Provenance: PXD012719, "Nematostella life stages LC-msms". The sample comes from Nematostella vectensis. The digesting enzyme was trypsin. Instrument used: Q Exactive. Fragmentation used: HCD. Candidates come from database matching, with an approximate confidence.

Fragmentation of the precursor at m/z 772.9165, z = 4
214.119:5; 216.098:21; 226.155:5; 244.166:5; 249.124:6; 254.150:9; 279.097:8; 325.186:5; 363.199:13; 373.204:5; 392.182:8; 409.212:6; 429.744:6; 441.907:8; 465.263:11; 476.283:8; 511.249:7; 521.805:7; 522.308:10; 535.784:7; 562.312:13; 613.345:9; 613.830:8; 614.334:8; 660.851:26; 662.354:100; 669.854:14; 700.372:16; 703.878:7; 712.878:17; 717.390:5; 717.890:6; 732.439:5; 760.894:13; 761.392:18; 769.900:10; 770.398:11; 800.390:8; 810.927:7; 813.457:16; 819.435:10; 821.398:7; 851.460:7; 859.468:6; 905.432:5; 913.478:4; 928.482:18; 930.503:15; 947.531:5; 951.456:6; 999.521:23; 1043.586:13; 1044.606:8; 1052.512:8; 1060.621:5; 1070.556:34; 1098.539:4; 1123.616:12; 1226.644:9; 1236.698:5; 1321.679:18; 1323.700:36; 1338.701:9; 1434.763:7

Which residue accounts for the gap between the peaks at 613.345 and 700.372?
They sit 87.027 apart, and that matches serine (S) (residue mass 87.032).

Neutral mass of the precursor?
3087.637 Da, which is the difference m/z − 1.00728 multiplied by 4.

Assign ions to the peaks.
363.20 y3; 476.28 y4; 613.35 y5; 700.37 y6; 813.46 y7; 928.48 y8; 999.52 y9; 1070.56 y10; 535.78 y10++; 1226.64 y12; 613.83 y12++; 1323.70 y13; 662.35 y13++; 441.91 y13+++; 712.88 y14++; 769.90 y15++; 819.44 y16++; 216.10 b2; 947.53 b9; 1060.62 b10; 1338.70 b12; 669.85 b12++; 703.88 y14-H2O++; 760.89 y15-H2O++; 761.39 y15-NH3++; 810.93 y16-NH3++; 409.21 b4-NH3; 373.20 b7-H2O++; 859.47 b8-NH3; 429.74 b8-H2O++; 930.50 b9-NH3; 465.26 b9-H2O++; 1043.59 b10-NH3; 521.81 b10-H2O++; 1321.68 b12-NH3; 660.85 b12-H2O++; 1434.76 b13-NH3; 717.39 b13-H2O++; 717.89 b13-NH3++; 214.12 internal VN; 254.15 internal PGV; 279.10 internal YD; 325.19 internal PGVA; 392.18 internal LYD; 511.25 internal PGVAAD; 614.33 y12++ isotope; 770.40 y15++ isotope

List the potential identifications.
QSPLISHLALYDIVNTPGVAADLSHISTR (99%)

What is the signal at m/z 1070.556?
The peak at m/z 1070.556 is the ion y10, which here means the last 10 residues (AADLSHISTR), charge 1+.

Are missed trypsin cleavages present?
Missed sites: 0.

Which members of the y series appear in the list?
y3, y4, y5, y6, y7, y8, y9, y10, y12, y13, y14, y15 and y16.